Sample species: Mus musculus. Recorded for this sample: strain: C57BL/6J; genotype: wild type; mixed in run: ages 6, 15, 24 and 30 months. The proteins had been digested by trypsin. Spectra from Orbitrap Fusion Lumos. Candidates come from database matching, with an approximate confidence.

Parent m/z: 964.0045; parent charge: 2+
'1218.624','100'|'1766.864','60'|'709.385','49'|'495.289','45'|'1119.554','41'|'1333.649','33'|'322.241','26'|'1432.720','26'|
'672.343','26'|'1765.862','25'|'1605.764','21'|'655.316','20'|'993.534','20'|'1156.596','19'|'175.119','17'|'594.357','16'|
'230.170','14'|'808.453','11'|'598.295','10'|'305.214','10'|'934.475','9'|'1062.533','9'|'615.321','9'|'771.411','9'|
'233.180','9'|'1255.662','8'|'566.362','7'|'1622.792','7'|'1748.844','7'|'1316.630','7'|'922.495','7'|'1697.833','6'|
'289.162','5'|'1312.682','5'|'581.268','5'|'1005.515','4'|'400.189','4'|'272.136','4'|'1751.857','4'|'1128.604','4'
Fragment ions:
y12: 1218.624
b3: 709.385
b1: 495.289
y11: 1119.554
y13: 1333.649
y14: 1432.720
y6: 672.343
y6-NH3: 655.316
b7: 993.534
b8: 1156.596
y1: 175.119
b2: 594.357
b4: 808.453
y5-NH3: 598.295
whole tag: 305.214
y8: 934.475
y10: 1062.533
y5: 615.321
y7: 771.411
b9: 1255.662
a2: 566.362
y13-NH3: 1316.630
b6: 922.495
y2: 289.162
b10: 1312.682
y9: 1005.515
y2-NH3: 272.136
a8: 1128.604
Top hit: (tmtpro)-W(kyn)VDVGGAYVGPTQNR, probable
PTMs: a TMTpro tag on the N-terminus and oxidation to kynurenine on W1 | Explained intensity: 74% | Bond coverage: 12 of 14 | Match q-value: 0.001 | Protein: Amine oxidase [flavin-containing] A (Maoa, Q64133) | Residues the ladder does not order: P11-Q13